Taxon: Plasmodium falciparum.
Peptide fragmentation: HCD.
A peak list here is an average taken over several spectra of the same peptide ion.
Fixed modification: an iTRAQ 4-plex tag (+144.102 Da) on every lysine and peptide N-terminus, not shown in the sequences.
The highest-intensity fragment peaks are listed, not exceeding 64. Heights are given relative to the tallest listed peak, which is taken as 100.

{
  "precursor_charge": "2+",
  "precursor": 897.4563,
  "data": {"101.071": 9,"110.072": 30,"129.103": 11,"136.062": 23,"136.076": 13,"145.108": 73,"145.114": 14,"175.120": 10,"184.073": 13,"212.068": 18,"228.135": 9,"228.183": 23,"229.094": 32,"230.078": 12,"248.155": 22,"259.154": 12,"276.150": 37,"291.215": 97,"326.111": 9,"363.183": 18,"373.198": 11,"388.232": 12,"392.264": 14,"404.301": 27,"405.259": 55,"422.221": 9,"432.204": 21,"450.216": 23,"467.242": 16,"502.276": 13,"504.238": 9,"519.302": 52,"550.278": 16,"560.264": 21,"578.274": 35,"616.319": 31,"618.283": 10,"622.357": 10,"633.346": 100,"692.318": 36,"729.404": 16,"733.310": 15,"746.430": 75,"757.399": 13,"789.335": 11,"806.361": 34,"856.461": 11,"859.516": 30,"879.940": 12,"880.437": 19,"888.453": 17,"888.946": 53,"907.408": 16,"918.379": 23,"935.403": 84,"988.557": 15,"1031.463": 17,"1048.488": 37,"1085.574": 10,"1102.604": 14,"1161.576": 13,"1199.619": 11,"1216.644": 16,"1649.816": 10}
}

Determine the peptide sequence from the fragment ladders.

Charge 2+ and m/z 897.4563 put the neutral mass of the precursor at 1792.898 Da.

y ions, from the C-terminus, starting at water plus a proton (19.018):
y1 291.215: +272.197 = K(+144.10)
y2 405.259: +114.044 = N
y3 519.302: +114.043 = N
y4 633.346: +114.044 = N
y5 746.430: +113.084 = L/I
y6 859.516: +113.086 = L/I
y7 988.557: +129.041 = E
y8 1102.604: +114.047 = N
y9 1216.644: +114.040 = N
Subtracting the last y ion from MH+: 577.26 = a gap of unknown composition

The b ions, taken from the N-terminus, build up from a proton (1.007):
b1 276.150: +275.143 = M with the terminal +144.10
b2 363.183: +87.033 = S
b3 450.216: +87.033 = S
b4 578.274: +128.058 = Q
b5 692.318: +114.044 = N
b6 806.361: +114.043 = N
b7 935.403: +129.042 = E
b8 1048.488: +113.085 = L/I
b9 1161.576: +113.088 = L/I

matched_peptide = MSSQNNEIINNNK; calculated_mass = 1792.898 Da. The ladders do not distinguish L from I.

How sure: firm
Ion assignments:
- 101.071: Q immonium
- 145.108: cleaved tag
- 228.135: int. IN
- 229.094: int. NN
- 248.155: a1
- 276.150: b1
- 291.215: y1
- 363.183: b2
- 388.232: y2-NH3
- 405.259: y2
- 422.221: a3
- 432.204: b3-H2O
- 450.216: b3
- 502.276: y3-NH3
- 519.302: y3
- 550.278: a4
- 560.264: b4-H2O
- 578.274: b4
- 616.319: y4-NH3
- 633.346: y4
- 692.318: b5
- 729.404: y5-NH3
- 746.430: y5
- 789.335: b6-NH3
- 806.361: b6
- 859.516: y6
- 888.453: precursor-H2O^2
- 888.946: precursor-NH3^2
- 907.408: a7
- 918.379: b7-NH3
- 935.403: b7
- 988.557: y7
- 1031.463: b8-NH3
- 1048.488: b8
- 1085.574: y8-NH3
- 1102.604: y8
- 1161.576: b9
- 1199.619: y9-NH3
- 1216.644: y9